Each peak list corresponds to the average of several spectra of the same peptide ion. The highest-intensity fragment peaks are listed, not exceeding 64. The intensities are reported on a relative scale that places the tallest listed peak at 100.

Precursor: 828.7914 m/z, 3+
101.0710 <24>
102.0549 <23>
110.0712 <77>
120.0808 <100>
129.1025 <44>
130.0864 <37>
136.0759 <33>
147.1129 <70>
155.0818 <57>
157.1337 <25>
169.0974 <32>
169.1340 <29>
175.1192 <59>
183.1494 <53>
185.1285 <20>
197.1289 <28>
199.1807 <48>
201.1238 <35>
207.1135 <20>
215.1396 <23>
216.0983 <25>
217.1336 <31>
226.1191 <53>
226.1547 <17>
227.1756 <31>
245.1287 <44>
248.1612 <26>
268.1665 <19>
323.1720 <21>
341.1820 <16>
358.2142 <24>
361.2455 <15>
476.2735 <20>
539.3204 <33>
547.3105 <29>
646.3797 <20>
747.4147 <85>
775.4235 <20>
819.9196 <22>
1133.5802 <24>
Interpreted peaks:
- 101.0710: Imm-Q
- 102.0549: Imm-E
- 120.0808: Imm-F
- 129.1025: y1-H2O
- 130.0864: y1-NH3
- 147.1129: y1
- 199.1807: a2
- 227.1756: b2
- 248.1612: y2
- 341.1820: int PGVS
- 361.2455: y3
- 476.2735: y4
- 539.3204: int PLLSQ
- 547.3105: y5
- 646.3797: y6
- 775.4235: y7
- 1133.5802: y10
Leading candidate: ILPLLSQVPGVSFTEQEVADLTK (prob. 90%)
Modified residues: none; Calculated mass: 2483.3523 Da; Backbone bonds with an ion: 9 of 22; Protein: Malate dehydrogenase (mdh, P61889); Residues: 182-204; Taxon: Escherichia coli; Stretches of unproven order: P3-F13, T14-Q16

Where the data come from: Sample from Escherichia coli. Fragmentation: HCD.